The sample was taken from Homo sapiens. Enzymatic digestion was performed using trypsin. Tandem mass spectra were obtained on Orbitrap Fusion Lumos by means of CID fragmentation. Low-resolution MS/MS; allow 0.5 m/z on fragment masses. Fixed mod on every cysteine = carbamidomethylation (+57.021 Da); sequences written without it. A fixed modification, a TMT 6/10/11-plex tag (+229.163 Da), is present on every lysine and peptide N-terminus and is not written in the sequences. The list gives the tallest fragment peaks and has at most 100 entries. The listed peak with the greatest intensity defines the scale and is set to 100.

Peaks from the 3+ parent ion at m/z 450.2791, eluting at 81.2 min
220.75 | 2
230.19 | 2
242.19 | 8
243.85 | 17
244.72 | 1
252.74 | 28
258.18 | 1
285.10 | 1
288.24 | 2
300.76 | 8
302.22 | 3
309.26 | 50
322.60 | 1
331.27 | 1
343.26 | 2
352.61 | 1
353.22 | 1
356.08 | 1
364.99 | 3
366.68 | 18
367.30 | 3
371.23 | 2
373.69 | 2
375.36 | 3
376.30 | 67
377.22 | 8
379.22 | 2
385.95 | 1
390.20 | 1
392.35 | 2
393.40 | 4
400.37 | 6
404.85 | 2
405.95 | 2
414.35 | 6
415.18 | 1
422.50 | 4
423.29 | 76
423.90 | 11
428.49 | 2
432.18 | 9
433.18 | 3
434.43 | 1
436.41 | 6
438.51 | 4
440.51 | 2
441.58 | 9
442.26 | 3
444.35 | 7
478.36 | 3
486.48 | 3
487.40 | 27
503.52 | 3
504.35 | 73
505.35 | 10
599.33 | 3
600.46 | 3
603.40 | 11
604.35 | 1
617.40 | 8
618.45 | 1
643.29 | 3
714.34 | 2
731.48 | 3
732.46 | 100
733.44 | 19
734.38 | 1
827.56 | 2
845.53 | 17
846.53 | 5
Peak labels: 732.46 [b4] | 423.29 [b5++] | 504.35 [y2] | 376.30 [y1] | 309.26 [y3++] | 252.74 [y2++] | 487.40 [b6++ or y2-NH3] | 733.44 [b4 isotope] | 366.68 [b4++] | 845.53 [b5] | 603.40 [b3] | 505.35 [y2 isotope] | 617.40 [y3] | 377.22 [y1 isotope] | 846.53 [b5 isotope] | 343.26 [b1] | 373.69 [y4++] | 618.45 [y3 isotope] | 604.35 [b3 isotope]
Candidate: LPYELQK
Probability correct: 0.90
Next best: YQPLLEK, 0.10
PTMs: only the fixed ones
Elemental formula: C58[13C]8H107N11[15N]2O16
Calculated monoisotopic mass: 1347.8168 Da
Explained intensity: 75%
Residues whose order the peaks leave open: P2-Y3